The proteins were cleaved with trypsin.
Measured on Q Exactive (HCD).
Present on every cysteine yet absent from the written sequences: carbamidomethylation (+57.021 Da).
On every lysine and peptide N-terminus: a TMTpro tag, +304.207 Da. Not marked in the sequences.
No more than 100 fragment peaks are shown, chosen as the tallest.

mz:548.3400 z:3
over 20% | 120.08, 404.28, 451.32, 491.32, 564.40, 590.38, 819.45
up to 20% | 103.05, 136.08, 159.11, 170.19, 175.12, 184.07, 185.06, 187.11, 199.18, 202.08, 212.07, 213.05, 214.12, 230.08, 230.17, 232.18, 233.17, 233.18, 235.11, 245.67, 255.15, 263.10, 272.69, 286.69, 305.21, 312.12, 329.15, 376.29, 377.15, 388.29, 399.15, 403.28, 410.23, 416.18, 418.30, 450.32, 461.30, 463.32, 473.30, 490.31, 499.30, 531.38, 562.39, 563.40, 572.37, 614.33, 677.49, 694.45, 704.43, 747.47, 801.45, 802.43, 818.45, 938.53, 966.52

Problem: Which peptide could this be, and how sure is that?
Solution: VSVNDFIIK
Reliability: almost certain

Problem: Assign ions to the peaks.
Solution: imm. F at 120.08, int(SV-CO) at 159.11, int(SV) at 187.11, int(ND-CO) at 202.08, int(VN) at 214.12, int(ND) at 230.08, int(DF-CO) at 235.11, int(DF) at 263.10, intact tag at 305.21, int(VND) at 329.15, a1 at 376.29, int(NDF) at 377.15, b1 at 404.28, int(SVND) at 416.18, y1 at 451.32, a2 at 463.32, b2-H2O at 473.30, b2 at 491.32, a3 at 562.39, y2 at 564.40, b3-H2O at 572.37, b3 at 590.38, y3 at 677.49, b4 at 704.43, b5-H2O at 801.45, b5-NH3 at 802.43, b5 at 819.45, a6 at 938.53, b6 at 966.52

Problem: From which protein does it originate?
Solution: Pyruvate dehydrogenase protein X component, mitochondrial (PDHX, O00330), residues 326 to 334.

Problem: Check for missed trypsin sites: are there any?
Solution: Missed cleavages: none.